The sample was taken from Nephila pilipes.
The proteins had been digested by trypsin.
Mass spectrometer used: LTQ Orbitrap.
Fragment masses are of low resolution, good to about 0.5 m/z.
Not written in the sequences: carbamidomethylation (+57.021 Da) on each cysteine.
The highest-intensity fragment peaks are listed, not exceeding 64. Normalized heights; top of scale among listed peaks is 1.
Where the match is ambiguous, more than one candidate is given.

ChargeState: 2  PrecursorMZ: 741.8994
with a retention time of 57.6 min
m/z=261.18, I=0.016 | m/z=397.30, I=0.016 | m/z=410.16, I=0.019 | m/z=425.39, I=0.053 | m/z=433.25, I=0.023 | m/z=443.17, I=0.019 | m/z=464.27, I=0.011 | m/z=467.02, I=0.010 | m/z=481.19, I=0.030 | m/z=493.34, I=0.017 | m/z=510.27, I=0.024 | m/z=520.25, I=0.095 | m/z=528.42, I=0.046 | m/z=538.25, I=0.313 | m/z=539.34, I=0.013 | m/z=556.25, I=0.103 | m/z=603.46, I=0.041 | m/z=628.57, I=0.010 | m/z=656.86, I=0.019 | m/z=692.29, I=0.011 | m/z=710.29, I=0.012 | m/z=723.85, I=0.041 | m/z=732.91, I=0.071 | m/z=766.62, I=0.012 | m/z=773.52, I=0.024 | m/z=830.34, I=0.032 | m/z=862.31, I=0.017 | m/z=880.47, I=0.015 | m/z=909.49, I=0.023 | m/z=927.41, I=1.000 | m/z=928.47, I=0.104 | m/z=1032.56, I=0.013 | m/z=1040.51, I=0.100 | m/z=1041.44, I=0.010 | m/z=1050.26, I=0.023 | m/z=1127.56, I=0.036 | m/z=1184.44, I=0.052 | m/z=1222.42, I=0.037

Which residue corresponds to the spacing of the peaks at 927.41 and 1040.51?
gap=113.10; residue=leucine or isoleucine (L/I); residue mass=113.08

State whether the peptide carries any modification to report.
None.

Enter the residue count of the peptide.
The peptide has 18 residues.

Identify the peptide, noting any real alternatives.
  LGGAGSLPGGLGLGDGGK, probability 99%

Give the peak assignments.
y11+ 927.41; b7-H2O+ 538.25; y11+ 13C 928.47; b7+ 556.25; y12+ 1040.51; prec-H2O++ 732.91; b6-H2O+ 425.39; y14+ 1184.44; y7+ 603.46; b15+ 1222.42; y13+ 1127.56; y10+ 830.34; y9+ 773.52; y5+ 433.25; b11+ 880.47; b7-H2O+ 13C 539.34; b9+ 710.29; y12+ 13C 1041.44

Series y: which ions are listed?
y5, y7, y9, y10, y11, y12, y13 and y14.

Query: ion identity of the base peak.
The ion y11+ accounts for m/z 927.41: the last 11 residues (PGGLGLGDGGK), charge 1+.

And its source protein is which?
Uncharacterized protein (NPIL_72651, A0A8X6JY26), residues 312 to 329.

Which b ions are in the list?
b7, b9, b11 and b15.